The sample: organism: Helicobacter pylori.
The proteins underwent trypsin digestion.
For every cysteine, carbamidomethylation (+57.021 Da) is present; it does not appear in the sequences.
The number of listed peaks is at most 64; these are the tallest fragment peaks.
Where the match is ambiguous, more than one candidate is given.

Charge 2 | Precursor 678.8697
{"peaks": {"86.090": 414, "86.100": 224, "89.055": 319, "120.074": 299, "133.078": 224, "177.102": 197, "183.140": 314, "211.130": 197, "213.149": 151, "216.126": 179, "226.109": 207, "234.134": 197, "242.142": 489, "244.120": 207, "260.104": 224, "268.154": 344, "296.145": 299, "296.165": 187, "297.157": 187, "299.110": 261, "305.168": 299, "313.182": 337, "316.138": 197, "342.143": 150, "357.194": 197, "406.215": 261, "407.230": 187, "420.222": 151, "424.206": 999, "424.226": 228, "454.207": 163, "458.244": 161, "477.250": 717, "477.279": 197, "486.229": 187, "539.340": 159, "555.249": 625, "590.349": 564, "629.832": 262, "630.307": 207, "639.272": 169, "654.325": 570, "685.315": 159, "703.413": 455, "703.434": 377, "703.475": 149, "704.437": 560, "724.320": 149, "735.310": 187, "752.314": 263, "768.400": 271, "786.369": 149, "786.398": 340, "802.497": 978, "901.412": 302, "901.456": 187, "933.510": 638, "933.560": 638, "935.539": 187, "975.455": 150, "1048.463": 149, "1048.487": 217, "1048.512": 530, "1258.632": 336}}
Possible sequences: {"(-17.03)-QAIQMVLLATASK": "near certain"}
PTMs: cyclisation to pyroglutamate on the N-terminus
Elemental formula: C60H105N15O18S
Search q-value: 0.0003
Protein: Isoleucine--tRNA ligase (ileS, P56456)
Protein positions: 753-765
Organism: Helicobacter pylori
Observed mass: 1355.725 Da
Interpreted peaks: 406.215 y4, 477.279 y5, 590.349 y6, 703.434 y7, 802.497 y8, 933.560 y9, 296.165 b3, 424.226 b4, 555.249 b5, 654.325 b6, 216.126 y2-H2O, 933.510 b9-H2O, 313.182 int AIQ